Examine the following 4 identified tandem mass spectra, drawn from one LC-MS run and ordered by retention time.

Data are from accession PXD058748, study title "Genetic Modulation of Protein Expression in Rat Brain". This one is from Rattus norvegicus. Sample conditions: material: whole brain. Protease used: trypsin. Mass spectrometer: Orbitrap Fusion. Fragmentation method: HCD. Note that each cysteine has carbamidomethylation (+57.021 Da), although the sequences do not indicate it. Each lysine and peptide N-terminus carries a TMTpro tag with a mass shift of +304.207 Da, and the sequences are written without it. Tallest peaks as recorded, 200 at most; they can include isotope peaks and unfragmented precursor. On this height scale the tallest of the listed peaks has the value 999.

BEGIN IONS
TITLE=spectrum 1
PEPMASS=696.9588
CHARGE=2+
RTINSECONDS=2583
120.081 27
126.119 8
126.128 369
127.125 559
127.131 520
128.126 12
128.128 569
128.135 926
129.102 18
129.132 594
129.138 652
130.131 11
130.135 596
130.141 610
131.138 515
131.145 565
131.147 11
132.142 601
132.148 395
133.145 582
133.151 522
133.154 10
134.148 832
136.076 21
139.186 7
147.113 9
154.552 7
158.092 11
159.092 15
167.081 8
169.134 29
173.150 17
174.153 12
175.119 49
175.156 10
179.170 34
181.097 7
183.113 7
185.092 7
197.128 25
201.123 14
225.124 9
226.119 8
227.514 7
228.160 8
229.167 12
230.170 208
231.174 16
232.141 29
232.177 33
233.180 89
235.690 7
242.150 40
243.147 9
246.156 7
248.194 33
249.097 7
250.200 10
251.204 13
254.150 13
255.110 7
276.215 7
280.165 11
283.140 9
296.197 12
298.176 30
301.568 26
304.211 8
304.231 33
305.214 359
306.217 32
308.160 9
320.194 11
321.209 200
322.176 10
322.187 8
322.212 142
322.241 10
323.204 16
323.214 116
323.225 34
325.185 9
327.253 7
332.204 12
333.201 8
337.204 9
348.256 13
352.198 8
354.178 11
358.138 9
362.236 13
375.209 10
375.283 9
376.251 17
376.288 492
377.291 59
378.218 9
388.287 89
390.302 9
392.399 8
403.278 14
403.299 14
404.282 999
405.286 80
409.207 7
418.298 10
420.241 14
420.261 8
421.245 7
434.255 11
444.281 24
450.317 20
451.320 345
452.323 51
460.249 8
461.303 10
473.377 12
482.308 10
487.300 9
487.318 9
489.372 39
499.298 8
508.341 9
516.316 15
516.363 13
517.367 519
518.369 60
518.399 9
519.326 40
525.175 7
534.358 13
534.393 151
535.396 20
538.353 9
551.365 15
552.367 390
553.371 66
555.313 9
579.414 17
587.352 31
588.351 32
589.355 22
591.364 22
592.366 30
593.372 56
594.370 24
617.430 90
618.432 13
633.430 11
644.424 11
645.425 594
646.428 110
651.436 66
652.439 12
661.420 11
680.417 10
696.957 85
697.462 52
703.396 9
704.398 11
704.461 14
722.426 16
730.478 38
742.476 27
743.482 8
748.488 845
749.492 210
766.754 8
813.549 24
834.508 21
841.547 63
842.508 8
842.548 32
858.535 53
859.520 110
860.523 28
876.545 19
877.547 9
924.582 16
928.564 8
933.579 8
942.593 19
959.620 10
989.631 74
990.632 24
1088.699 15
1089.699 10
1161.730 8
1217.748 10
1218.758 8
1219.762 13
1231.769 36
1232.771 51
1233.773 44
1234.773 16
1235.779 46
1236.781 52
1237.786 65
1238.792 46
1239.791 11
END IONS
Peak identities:
451.320  y1 +K
552.367  y2 +T
651.436  y3 +V
748.488  y4 +P
876.545  y5 +Q
989.631  y6 +L
404.282  b1 +V
517.367  b2 +L
645.425  b3 +Q
742.476  b4 +P
841.547  b5 +V
942.593  b6 +T
534.358  y2-H2O
633.430  y3-H2O
730.478  y4-H2O
858.535  y5-H2O
859.520  y5-NH3
924.582  b6-H2O
376.288  a1
489.372  a2
617.430  a3
813.549  a5
696.957  parent²⁺
169.134  int PV-CO
183.113  int VT-H2O
197.128  int PV
201.123  int VT
226.119  int QP
242.150  int LQ
280.165  int PVT-H2O
298.176  int PVT
325.185  int QPV
305.214  cleaved tag
126.119  reporter
126.128  reporter
127.125  reporter
127.131  reporter
128.126  reporter
128.128  reporter
128.135  reporter
129.132  reporter
129.138  reporter
130.131  reporter
130.135  reporter
130.141  reporter
131.138  reporter
131.145  reporter
131.147  reporter
132.142  reporter
132.148  reporter
133.145  reporter
133.151  reporter
133.154  reporter
134.148  reporter
306.217  cleaved tag M+1
377.291  a1 M+1
405.286  b1 M+1
452.323  y1 M+1
518.369  b2 M+1
553.371  y2 M+1
618.432  a3 M+1
646.428  b3 M+1
652.439  y3 M+1
697.462  parent²⁺ M+1
743.482  b4 M+1
749.492  y4 M+1
842.548  b5 M+1
860.523  y5-NH3 M+1
877.547  y5 M+1
990.632  y6 M+1
Candidate peptides:
- VLQPVTK: 0.99
Precursor error: +2.4 ppm
Bonds covered: 6 of 6
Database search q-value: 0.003
Precursor neutral mass: 1391.903 Da

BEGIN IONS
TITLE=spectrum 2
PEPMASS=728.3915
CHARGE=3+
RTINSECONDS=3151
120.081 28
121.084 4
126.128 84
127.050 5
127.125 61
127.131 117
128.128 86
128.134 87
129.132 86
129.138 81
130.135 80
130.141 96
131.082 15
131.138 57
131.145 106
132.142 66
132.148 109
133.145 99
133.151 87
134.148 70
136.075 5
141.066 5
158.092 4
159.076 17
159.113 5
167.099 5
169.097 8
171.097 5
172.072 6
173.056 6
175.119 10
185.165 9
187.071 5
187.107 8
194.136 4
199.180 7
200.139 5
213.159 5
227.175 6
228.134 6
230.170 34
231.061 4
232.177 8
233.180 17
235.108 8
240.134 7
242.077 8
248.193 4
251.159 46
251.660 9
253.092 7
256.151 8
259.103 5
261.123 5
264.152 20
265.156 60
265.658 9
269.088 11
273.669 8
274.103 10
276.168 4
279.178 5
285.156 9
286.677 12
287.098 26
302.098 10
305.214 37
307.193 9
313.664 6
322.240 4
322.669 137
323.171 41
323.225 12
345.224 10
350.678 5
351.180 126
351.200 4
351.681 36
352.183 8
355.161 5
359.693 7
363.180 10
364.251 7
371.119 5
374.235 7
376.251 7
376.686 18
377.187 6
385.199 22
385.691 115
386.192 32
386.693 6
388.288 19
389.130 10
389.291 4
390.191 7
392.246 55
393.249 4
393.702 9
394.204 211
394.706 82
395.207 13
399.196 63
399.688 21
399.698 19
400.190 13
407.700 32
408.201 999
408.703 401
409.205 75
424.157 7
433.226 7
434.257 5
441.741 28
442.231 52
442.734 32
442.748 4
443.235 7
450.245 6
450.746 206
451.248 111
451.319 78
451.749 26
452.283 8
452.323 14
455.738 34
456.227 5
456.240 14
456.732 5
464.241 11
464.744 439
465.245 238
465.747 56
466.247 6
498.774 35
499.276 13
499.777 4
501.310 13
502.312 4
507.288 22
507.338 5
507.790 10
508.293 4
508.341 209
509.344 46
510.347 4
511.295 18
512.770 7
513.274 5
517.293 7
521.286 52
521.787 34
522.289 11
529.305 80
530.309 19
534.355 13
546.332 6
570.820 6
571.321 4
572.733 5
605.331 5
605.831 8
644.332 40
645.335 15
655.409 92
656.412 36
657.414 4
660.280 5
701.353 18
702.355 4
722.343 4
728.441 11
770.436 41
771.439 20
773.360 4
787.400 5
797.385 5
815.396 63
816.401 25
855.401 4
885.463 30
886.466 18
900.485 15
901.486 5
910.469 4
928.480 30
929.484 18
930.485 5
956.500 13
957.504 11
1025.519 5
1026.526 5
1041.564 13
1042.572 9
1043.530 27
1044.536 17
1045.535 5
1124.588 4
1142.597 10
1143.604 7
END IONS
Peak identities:
451.319  y1 +K
508.341  y2 +G
655.409  y3 +F
770.436  y4 +D
885.463  y5 +D
956.500  y6 +A
1043.530  y7 +S
1142.597  y8 +V
392.246  b1 +S
529.305  b2 +H
265.156  b2²⁺
644.332  b3 +D
322.669  b3²⁺
701.353  b4 +G
351.180  b4²⁺
815.396  b5 +N
408.201  b5²⁺
928.480  b6 +L
464.744  b6²⁺
1041.564  b7 +L
521.286  b7²⁺
570.820  b8²⁺ +V
1025.519  y7-H2O
1124.588  y8-H2O
511.295  b2-H2O
256.151  b2-H2O²⁺
313.664  b3-H2O²⁺
797.385  b5-H2O
399.196  b5-H2O²⁺
399.688  b5-NH3²⁺
910.469  b6-H2O
455.738  b6-H2O²⁺
456.227  b6-NH3²⁺
512.770  b7-NH3²⁺
605.331  b9-H2O²⁺
364.251  a1
501.310  a2
787.400  a5
900.485  a6
131.082  int SA-CO
141.066  int SA-H2O
159.076  int SA
159.113  int VS-CO
169.097  int VS-H2O
172.072  int GN
173.056  int DG
185.165  int LV-CO
187.071  int AD
187.107  int VS
199.180  int LL-CO
200.139  int NL-CO
213.159  int LV
227.175  int LL
228.134  int NL
231.061  int DD
253.092  int HD
274.103  int SAD
285.156  int GNL
287.098  int DGN
302.098  int ADD
389.130  int SADD
424.157  int HDGN
120.081  imm F
305.214  cleaved tag
126.128  reporter
127.125  reporter
127.131  reporter
128.128  reporter
128.134  reporter
129.132  reporter
129.138  reporter
130.135  reporter
130.141  reporter
131.138  reporter
131.145  reporter
132.142  reporter
132.148  reporter
133.145  reporter
133.151  reporter
134.148  reporter
121.084  imm F M+1
265.658  b2²⁺ M+1
323.171  b3²⁺ M+1
351.681  b4²⁺ M+1
352.183  b4²⁺ M+2
393.249  b1 M+1
399.698  b5-H2O²⁺ M+1
400.190  b5-NH3²⁺ M+1
408.703  b5²⁺ M+1
409.205  b5²⁺ M+2
452.323  y1 M+1
456.240  b6-H2O²⁺ M+1
465.245  b6²⁺ M+1
465.747  b6²⁺ M+2
466.247  b6²⁺ M+3
502.312  a2 M+1
509.344  y2 M+1
510.347  y2 M+2
513.274  b7-NH3²⁺ M+1
521.787  b7²⁺ M+1
522.289  b7²⁺ M+2
530.309  b2 M+1
571.321  b8²⁺ M+1
645.335  b3 M+1
656.412  y3 M+1
657.414  y3 M+2
702.355  b4 M+1
771.439  y4 M+1
816.401  b5 M+1
886.466  y5 M+1
901.486  a6 M+1
929.484  b6 M+1
930.485  b6 M+2
957.504  y6 M+1
1026.526  y7-H2O M+1
1042.572  b7 M+1
1044.536  y7 M+1
1045.535  y7 M+2
1143.604  y8 M+1
Candidate peptides:
- SHDGNLLVSADDFGK: 0.99
Precursor error: +0.5 ppm
Bonds covered: 14 of 14
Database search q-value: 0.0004
Precursor neutral mass: 2182.153 Da

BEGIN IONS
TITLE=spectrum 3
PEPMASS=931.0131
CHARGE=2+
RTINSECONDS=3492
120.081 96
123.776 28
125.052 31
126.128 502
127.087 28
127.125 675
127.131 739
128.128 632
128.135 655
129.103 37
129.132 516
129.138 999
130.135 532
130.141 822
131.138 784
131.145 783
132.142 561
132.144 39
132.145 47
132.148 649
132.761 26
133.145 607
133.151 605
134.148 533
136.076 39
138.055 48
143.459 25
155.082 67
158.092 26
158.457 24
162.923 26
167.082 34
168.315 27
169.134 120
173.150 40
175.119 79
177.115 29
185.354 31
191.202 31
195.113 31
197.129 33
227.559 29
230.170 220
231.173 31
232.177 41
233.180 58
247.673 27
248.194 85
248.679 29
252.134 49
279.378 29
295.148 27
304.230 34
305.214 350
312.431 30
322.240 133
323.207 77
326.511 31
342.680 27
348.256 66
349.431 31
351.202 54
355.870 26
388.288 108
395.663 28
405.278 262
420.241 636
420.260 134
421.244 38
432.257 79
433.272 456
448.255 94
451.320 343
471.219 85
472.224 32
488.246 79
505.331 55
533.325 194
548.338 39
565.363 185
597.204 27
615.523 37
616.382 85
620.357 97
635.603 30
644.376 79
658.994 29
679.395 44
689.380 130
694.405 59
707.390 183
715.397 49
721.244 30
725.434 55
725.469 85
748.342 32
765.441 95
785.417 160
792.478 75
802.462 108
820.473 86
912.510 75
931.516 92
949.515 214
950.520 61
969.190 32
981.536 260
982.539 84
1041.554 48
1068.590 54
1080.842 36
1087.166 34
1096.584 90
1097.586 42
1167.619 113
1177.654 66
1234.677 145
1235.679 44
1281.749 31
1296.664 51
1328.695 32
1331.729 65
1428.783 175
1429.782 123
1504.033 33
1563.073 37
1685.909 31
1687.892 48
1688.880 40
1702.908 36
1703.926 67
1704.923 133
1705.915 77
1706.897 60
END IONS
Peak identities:
451.320  y1 +K
565.363  y2 +N
694.405  y3 +E
765.441  y4 +A
912.510  y5 +F
1041.554  y6 +E
1328.695  y9 +SSL
420.241  b1 +D
533.325  b2 +I
620.357  b3 +S
707.390  b4 +S
820.473  b5 +L
949.515  b6 +E
1096.584  b7 +F
1167.619  b8 +A
1296.664  b9 +E
548.338  y2-NH3
689.380  b4-H2O
802.462  b5-H2O
505.331  a2
679.395  a4
792.478  a5
1068.590  a7
120.081  imm F
305.214  cleaved tag
126.128  reporter
127.125  reporter
127.131  reporter
128.128  reporter
128.135  reporter
129.132  reporter
129.138  reporter
130.135  reporter
130.141  reporter
131.138  reporter
131.145  reporter
132.142  reporter
132.144  reporter
132.145  reporter
132.148  reporter
133.145  reporter
133.151  reporter
134.148  reporter
421.244  b1 M+1
950.520  b6 M+1
1097.586  b7 M+1
Candidate peptides:
- DISSLEFAENK: 0.99
Precursor error: -0.5 ppm
Bonds covered: 10 of 10
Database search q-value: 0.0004
Precursor neutral mass: 1860.012 Da

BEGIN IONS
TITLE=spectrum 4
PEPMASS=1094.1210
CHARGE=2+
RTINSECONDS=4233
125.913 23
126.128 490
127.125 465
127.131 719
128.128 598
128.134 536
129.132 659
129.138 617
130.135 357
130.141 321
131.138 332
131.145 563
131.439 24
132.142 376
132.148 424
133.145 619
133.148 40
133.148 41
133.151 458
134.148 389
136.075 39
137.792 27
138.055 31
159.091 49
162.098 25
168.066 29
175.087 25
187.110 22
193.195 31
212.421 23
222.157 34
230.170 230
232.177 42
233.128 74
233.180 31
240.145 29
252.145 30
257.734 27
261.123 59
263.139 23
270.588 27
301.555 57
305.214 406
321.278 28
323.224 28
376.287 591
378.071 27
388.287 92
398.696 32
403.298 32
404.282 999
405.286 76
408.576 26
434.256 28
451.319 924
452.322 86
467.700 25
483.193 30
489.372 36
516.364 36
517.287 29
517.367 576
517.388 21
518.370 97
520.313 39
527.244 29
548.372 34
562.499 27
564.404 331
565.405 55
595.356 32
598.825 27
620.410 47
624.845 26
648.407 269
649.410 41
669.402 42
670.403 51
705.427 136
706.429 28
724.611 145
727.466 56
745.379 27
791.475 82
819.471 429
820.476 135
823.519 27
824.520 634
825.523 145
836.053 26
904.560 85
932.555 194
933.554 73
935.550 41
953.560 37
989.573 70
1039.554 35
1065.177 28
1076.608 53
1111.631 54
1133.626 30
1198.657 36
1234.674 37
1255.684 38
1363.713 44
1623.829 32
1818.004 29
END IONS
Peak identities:
451.319  y1 +K
564.404  y2 +I
727.466  y3 +Y
824.520  y4 +P
953.560  y5 +E
1111.631  y7 +GT
1198.657  y8 +S
1255.684  y9 +G
404.282  b1 +V
517.367  b2 +L
648.407  b3 +M
705.427  b4 +G
819.471  b5 +N
932.555  b6 +I
989.573  b7 +G
1076.608  b8 +S
1133.626  b9 +G
1234.674  b10 +T
1363.713  b11 +E
1623.829  b13 +PY
935.550  y5-H2O
376.287  a1
489.372  a2
620.410  a3
791.475  a5
904.560  a6
233.128  int PY-CO
261.123  int PY
136.075  imm Y
305.214  cleaved tag
126.128  reporter
127.125  reporter
127.131  reporter
128.128  reporter
128.134  reporter
129.132  reporter
129.138  reporter
130.135  reporter
130.141  reporter
131.138  reporter
131.145  reporter
132.142  reporter
132.148  reporter
133.145  reporter
133.148  reporter
133.148  reporter
133.151  reporter
134.148  reporter
405.286  b1 M+1
452.322  y1 M+1
518.370  b2 M+1
565.405  y2 M+1
649.410  b3 M+1
706.429  b4 M+1
820.476  b5 M+1
825.523  y4 M+1
933.554  b6 M+1
Candidate peptides:
- VLMGNIGSGTEPYIK: 0.99
Precursor error: +0.4 ppm
Bonds covered: 14 of 14
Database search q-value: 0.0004
Precursor neutral mass: 2186.227 Da